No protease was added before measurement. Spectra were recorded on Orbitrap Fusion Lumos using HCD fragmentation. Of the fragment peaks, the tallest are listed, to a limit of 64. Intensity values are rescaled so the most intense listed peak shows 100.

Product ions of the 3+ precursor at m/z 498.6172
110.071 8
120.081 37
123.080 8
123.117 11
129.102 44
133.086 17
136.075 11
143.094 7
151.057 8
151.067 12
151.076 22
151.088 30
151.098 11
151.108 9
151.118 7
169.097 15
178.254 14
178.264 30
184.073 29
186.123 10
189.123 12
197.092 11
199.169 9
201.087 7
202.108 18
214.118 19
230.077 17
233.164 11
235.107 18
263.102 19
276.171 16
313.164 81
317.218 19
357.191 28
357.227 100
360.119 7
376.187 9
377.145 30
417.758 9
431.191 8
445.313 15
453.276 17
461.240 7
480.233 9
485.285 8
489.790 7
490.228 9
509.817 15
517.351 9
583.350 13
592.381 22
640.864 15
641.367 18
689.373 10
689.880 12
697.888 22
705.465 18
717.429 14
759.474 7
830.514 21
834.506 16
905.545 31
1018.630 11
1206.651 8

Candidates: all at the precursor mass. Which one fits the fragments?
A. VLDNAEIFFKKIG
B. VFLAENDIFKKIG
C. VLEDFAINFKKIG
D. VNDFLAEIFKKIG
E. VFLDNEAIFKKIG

Option D: VNDFLAEIFKKIG.

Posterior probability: 99%
Ion assignments:
  189.123 y2
  317.218 y3
  445.313 y4
  592.381 y5
  705.465 y6
  834.506 y7
  417.758 y7^2
  905.545 y8
  453.276 y8^2
  1018.630 y9
  509.817 y9^2
  583.350 y10^2
  640.864 y11^2
  697.888 y12^2
  214.118 b2
  689.373 y12-17^2
  197.092 b2-17
  186.123 a2
  376.187 int. DFL
  377.145 int. NDF
  461.240 int. FLAE
  490.228 int. NDFL
  517.351 int. IFKK
  120.081 immonium F
  641.367 y11^2+i
  689.880 y12-17^2+i